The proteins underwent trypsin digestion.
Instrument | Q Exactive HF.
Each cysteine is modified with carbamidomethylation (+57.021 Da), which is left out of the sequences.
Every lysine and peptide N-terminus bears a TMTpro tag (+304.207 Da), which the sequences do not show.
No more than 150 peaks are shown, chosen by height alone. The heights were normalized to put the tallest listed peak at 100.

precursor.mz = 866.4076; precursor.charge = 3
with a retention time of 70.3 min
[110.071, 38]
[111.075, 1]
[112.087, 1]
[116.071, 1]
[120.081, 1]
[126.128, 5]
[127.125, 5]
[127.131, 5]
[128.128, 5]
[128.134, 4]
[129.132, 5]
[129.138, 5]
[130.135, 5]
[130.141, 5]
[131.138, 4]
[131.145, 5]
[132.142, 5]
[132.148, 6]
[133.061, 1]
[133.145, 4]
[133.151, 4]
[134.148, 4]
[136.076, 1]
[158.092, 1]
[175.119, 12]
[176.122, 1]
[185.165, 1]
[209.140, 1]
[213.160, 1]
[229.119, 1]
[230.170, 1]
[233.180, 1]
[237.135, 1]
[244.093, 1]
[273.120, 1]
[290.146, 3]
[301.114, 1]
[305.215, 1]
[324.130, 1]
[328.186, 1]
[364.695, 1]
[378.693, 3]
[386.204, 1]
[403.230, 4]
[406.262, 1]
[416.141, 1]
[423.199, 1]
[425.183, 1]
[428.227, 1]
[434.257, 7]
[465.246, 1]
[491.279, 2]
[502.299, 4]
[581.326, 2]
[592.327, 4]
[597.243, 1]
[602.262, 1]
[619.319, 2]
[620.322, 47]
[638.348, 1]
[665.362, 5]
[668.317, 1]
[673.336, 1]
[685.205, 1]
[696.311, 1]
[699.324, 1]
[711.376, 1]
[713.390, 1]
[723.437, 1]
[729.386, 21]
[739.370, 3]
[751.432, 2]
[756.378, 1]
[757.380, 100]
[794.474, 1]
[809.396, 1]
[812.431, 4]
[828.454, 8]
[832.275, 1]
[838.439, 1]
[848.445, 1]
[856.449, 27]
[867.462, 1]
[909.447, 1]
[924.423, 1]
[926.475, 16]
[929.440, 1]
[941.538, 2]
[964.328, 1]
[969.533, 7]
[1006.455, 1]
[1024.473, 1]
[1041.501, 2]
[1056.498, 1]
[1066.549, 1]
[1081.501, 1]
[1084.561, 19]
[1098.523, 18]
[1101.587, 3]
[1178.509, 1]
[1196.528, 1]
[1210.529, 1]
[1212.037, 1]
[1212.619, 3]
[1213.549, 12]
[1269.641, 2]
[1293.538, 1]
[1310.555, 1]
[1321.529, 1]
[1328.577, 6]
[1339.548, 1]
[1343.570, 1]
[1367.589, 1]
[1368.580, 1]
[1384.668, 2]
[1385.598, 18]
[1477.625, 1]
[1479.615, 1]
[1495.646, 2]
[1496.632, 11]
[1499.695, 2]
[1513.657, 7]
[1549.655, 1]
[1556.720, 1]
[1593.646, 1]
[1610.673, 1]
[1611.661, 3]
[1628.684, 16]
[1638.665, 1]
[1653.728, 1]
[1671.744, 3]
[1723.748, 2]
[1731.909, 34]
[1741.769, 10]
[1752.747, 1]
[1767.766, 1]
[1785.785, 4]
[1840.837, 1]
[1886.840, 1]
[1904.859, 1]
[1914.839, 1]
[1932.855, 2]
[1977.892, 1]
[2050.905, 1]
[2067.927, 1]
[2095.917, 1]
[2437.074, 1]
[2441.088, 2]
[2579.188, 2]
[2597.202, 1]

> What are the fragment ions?
757.380: b4+ | 620.322: b3+ | 110.071: Imm-H | 856.449: b5+ | 729.386: a4+ | 1084.561: b7+ | 1098.523: y9+ | 1385.598: y12+ | 1628.684: y14+ | 926.475: y7+ | 175.119: y1+ | 1213.549: y10+ | 1496.632: y13-NH3+ | 1741.769: y15+ | 828.454: a5+ | 1513.657: y13+ | 434.257: b1+ | 969.533: b6+ | 132.148: reporter ion | 1328.577: y11+ | 126.128: reporter ion | 127.131: reporter ion | 665.362: y5+ | 127.125: reporter ion | 132.142: reporter ion | 129.132: reporter ion | 131.145: reporter ion | 128.128: reporter ion | 130.141: reporter ion | 130.135: reporter ion | 129.138: reporter ion | 128.134: reporter ion | 133.145: reporter ion | 502.299: y4+ | 403.230: y3+ | 131.138: reporter ion | 133.151: reporter ion | 134.148: reporter ion | 812.431: y6+ | 1785.785: b14+ | 592.327: a3+ | 290.146: y2+ | 1671.744: b13+ | 1611.661: y14-NH3+ | 1212.619: b8+ | 739.370: b4-H2O+ | 1041.501: y8+ | 491.279: b2+ | 1932.855: b15+ | 1499.695: b11+ | 1495.646: y13-H2O+ | 1384.668: b10+ | 941.538: a6+ | 1723.748: y15-H2O+ | 1269.641: b9+ | 1767.766: b14-H2O+ | 909.447: y7-NH3+ | 185.165: internal-VI-CO | 111.075: Imm-H M+1 | 1840.837: y16+ | 1904.859: a15+ | 1310.555: y11-H2O+ | 1368.580: y12-NH3+ | 2597.202: precursor+ | 305.215: tag ion | 136.076: Imm-Y | 1196.528: y10-NH3+ | 209.140: internal-HV-CO | 273.120: y2-NH3+ | 1914.839: b15-H2O+ | 324.130: internal-GEH | 237.135: internal-HV | 244.093: internal-DQ | 158.092: y1-NH3+ | 1066.549: b7-H2O+ | 1653.728: b13-H2O+ | 120.081: Imm-F | 838.439: b5-H2O+ | 213.160: internal-VI | 465.246: internal-HVID | 386.204: y3-NH3+ | 406.262: a1+ | 1610.673: y14-H2O+ | 1977.892: y17+ | 416.141: internal-DQGD | 1024.473: y8-NH3+ | 229.119: internal-ID | 176.122: y1+ M+1 | 2067.927: a16+ | 2095.917: b16+ | 1556.720: b12+ | 301.114: internal-DQG | 1081.501: y9-NH3+ | 423.199: internal-GEHV | 425.183: internal-NFY | 112.087: Imm-R-NH3 | 328.186: internal-VID | 1367.589: y12-H2O+

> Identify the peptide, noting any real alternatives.
EGEHVIDQGDDGDNFYVIDR
Reliability: 99%
Other contenders: none

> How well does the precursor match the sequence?
+0.3 ppm, based on a calculated m/z of 866.4074.

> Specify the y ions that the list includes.
y1, y2, y3, y4, y5, y6, y7, y8, y9, y10, y11, y12, y13, y14, y15, y16 and y17.

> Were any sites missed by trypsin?
None were missed.